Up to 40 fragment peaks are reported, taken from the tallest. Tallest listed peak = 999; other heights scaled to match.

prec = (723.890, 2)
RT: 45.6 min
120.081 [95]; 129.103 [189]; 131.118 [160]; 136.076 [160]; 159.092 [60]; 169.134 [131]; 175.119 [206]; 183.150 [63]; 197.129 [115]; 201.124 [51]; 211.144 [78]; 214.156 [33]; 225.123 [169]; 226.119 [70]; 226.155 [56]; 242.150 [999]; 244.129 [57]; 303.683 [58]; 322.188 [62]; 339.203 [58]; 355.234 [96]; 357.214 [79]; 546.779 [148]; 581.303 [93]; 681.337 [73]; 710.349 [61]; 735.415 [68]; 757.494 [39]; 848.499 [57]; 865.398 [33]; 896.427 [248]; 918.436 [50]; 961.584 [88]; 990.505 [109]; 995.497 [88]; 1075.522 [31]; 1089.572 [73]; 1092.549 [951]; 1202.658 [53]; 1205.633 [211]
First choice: LQLPVWEYKDR
Conf.: secure, 99%
Modified residues: none
Chemical formula: C68H103N17O18
Matched intensity: 72%
Cleavages seen: 7 of 10
Source protein: ATP-dependent RNA helicase DHX15 (DHX15, O43143)
Precursor neutral mass: 1445.765 Da
Order not shown by the fragments: L1-Q2, Y8-D10
Assignments:
120.081 [95] [n/a]; 129.103 [189] [n/a]; 131.118 [160] [n/a]; 136.076 [160] [imm Y]; 159.092 [60] [imm W]; 169.134 [131] [internal PV-28]; 175.119 [206] [y1]; 183.150 [63] [internal LP-28]; 197.129 [115] [internal PV]; 201.124 [51] [n/a]; 211.144 [78] [internal LP]; 214.156 [33] [a2]; 225.123 [169] [b2-17]; 226.119 [70] [n/a]; 226.155 [56] [n/a]; 242.150 [999] [b2]; 244.129 [57] [n/a]; 303.683 [58] [n/a]; 322.188 [62] [n/a]; 339.203 [58] [internal QLP]; 355.234 [96] [b3]; 357.214 [79] [n/a]; 546.779 [148] [y8^2]; 581.303 [93] [y4]; 681.337 [73] [n/a]; 710.349 [61] [y5]; 735.415 [68] [n/a]; 757.494 [39] [n/a]; 848.499 [57] [n/a]; 865.398 [33] [n/a]; 896.427 [248] [y6]; 918.436 [50] [n/a]; 961.584 [88] [n/a]; 990.505 [109] [n/a]; 995.497 [88] [y7]; 1075.522 [31] [y8-17]; 1089.572 [73] [n/a]; 1092.549 [951] [y8]; 1202.658 [53] [n/a]; 1205.633 [211] [y9]
Another precursor seems to contribute: DKLVYNVLYYR, 2+, precursor 723.39. Ions: 244.129 b2; 357.214 b3; 990.505 y7; 1089.572 y8; 1202.658 y9

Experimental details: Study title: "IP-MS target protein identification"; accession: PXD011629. The sample: material: SDS-PAGE gel band of immunoprecipitate; treatment: immunoprecipitation with monoclonal antibody; extract: antibody pull-down, in-gel digest. Digestion protease: trypsin. The technique used to fragment the peptides was HCD.